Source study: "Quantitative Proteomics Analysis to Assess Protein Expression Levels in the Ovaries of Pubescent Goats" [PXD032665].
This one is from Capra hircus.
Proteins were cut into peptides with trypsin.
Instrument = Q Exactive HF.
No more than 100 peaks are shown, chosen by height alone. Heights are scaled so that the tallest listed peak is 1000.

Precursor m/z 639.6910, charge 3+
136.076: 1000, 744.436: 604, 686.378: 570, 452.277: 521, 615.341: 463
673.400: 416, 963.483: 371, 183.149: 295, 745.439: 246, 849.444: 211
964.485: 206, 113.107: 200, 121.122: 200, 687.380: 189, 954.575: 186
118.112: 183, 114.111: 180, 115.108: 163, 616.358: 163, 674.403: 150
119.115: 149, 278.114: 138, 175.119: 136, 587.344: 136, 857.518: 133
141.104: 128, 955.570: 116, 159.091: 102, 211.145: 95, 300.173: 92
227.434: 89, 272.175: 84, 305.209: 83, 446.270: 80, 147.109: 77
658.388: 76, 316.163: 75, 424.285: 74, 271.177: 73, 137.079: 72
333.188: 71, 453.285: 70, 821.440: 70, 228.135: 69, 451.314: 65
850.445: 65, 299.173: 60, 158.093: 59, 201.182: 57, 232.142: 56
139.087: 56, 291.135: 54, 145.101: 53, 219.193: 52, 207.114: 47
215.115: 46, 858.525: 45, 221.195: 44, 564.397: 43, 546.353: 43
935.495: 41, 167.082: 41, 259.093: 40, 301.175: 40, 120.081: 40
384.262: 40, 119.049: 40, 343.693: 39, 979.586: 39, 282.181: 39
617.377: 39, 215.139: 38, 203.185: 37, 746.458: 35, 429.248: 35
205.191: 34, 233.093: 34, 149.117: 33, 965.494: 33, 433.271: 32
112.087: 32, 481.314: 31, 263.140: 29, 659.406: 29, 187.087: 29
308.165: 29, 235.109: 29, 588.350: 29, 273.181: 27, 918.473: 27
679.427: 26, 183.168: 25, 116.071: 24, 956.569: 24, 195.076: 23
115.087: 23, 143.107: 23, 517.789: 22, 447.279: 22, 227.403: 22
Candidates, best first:
#1 [+304.2054]-FYAYNPLAGGLLTGR - almost certain
PTMs: an iTRAQ 8-plex tag on the N-terminus
Molecular formula: C83[13C]7H137N22[15N]O23
Mass error: +2.5 ppm
Share of listed intensity explained: 80%
Backbone bonds with an ion: 12 of 14
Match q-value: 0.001
Measured neutral mass: 1916.051 Da
Stretches of unproven order: G9-L11
Peak assignments:
112.087,immonium R-17
113.107,tag reporter
114.111,tag reporter
115.108,tag reporter
118.112,tag reporter
119.115,tag reporter
121.122,tag reporter
136.076,immonium Y
137.079,immonium Y iso1
158.093,y1-17
175.119,y1
183.149,int PL-28
207.114,int YA-28
211.145,int PL
215.115,y2-17
215.139,int LT
228.135,int GGL
232.142,y2
235.109,int YA
271.177,y5-18(2+)
278.114,int YN
282.181,int PLA
299.173,int LAGG
300.173,y6-17(2+)
316.163,y3-17
333.188,y3
424.285,a1
429.248,y4-17
446.270,y4
452.277,b1
453.285,b1 iso1
587.344,a2
588.350,a2 iso1
615.341,b2
658.388,a3
673.400,y7
674.403,y7 iso1
686.378,b3
687.380,b3 iso1
744.436,y8
745.439,y8 iso1
849.444,b4
850.445,b4 iso1
857.518,y9
858.525,y9 iso1
935.495,a5
954.575,y10
955.570,y10 iso1
956.569,y10 iso2
963.483,b5
964.485,b5 iso1
965.494,b5 iso2